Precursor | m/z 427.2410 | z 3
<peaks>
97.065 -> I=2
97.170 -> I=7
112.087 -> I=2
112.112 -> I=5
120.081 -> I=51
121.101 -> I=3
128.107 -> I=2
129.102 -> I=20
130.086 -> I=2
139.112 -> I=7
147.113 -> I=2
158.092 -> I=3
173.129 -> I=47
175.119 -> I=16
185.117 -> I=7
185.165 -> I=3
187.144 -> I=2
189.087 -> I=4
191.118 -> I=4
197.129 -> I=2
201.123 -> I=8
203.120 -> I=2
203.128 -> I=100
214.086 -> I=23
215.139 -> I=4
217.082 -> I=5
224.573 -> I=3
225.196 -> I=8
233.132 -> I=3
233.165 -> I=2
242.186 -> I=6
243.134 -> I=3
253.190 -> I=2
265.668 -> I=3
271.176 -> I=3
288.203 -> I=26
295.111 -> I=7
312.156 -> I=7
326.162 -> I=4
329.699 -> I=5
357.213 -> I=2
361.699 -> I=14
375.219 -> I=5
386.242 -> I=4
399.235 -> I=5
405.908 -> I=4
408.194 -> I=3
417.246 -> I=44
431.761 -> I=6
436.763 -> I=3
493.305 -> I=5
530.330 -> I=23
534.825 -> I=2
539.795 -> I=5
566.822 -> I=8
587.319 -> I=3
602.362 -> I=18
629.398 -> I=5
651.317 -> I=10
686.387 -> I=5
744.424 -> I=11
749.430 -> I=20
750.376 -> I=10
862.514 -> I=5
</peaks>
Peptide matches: {"FM[+15.9949]LKDVIELR": "99%"}
PTMs: oxidation on M2; Chemical formula: C58H98N14O16S; Mass error: +0.4 ppm; Intensity explained: 39%; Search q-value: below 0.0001; Neutral mass: 1278.701 Da
Ions assigned:
<peaks>
97.065 -> I=2 (n/a)
97.170 -> I=7 (n/a)
112.087 -> I=2 (imm. R-17)
112.112 -> I=5 (n/a)
120.081 -> I=51 (imm. F)
121.101 -> I=3 (n/a)
128.107 -> I=2 (n/a)
129.102 -> I=20 (n/a)
130.086 -> I=2 (n/a)
139.112 -> I=7 (n/a)
147.113 -> I=2 (n/a)
158.092 -> I=3 (y1-17)
173.129 -> I=47 (n/a)
175.119 -> I=16 (y1)
185.117 -> I=7 (n/a)
185.165 -> I=3 (n/a)
187.144 -> I=2 (n/a)
189.087 -> I=4 (n/a)
191.118 -> I=4 (n/a)
197.129 -> I=2 (n/a)
201.123 -> I=8 (n/a)
203.120 -> I=2 (n/a)
203.128 -> I=100 (n/a)
214.086 -> I=23 (n/a)
215.139 -> I=4 (n/a)
217.082 -> I=5 (n/a)
224.573 -> I=3 (n/a)
225.196 -> I=8 (n/a)
233.132 -> I=3 (n/a)
233.165 -> I=2 (n/a)
242.186 -> I=6 (n/a)
243.134 -> I=3 (n/a)
253.190 -> I=2 (n/a)
265.668 -> I=3 (y4^2)
271.176 -> I=3 (y2-17)
288.203 -> I=26 (y2)
295.111 -> I=7 (b2)
312.156 -> I=7 (n/a)
326.162 -> I=4 (b5^2)
329.699 -> I=5 (n/a)
357.213 -> I=2 (int LKD)
361.699 -> I=14 (n/a)
375.219 -> I=5 (n/a)
386.242 -> I=4 (n/a)
399.235 -> I=5 (y3-18)
405.908 -> I=4 (precursor-64^3)
408.194 -> I=3 (b3)
417.246 -> I=44 (y3)
431.761 -> I=6 (n/a)
436.763 -> I=3 (y7^2)
493.305 -> I=5 (y8^2)
530.330 -> I=23 (y4)
534.825 -> I=2 (y9-64^2)
539.795 -> I=5 (n/a)
566.822 -> I=8 (y9^2)
587.319 -> I=3 (b5-64)
602.362 -> I=18 (n/a)
629.398 -> I=5 (y5)
651.317 -> I=10 (b5)
686.387 -> I=5 (b6-64)
744.424 -> I=11 (y6)
749.430 -> I=20 (n/a)
750.376 -> I=10 (n/a)
862.514 -> I=5 (n/a)
</peaks>

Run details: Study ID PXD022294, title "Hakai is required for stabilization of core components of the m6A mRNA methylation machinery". The origin of the sample is Drosophila melanogaster. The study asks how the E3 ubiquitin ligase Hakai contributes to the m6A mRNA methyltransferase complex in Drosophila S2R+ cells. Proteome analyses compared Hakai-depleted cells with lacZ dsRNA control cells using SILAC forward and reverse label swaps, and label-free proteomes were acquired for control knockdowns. Experimental condition: strain: S2R+; material: cells; genotype: control knockdown (lacZ dsRNA). The digestion used trypsin. Instrument used: Q Exactive Plus. Fragmentation used: HCD.